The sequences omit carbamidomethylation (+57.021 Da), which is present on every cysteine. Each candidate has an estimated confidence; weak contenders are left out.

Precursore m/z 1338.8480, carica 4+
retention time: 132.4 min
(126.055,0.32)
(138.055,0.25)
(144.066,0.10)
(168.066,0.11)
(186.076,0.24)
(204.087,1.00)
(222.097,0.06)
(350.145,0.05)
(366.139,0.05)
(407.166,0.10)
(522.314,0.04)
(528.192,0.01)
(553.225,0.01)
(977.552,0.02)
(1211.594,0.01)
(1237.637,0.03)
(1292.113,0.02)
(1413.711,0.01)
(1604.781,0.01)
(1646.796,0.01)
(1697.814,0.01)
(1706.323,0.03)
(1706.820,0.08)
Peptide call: not identified

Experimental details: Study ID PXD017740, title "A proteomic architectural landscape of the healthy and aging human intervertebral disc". Sample organism: Homo sapiens. The sample: material: intervertebral disc; extract: 4M guanidine hydrochloride extract, tryptic peptides; fraction: high pH reversed-phase fraction 2. Digestion was done with trypsin. Recorded with HCD fragmentation (instrument: Orbitrap Fusion Lumos).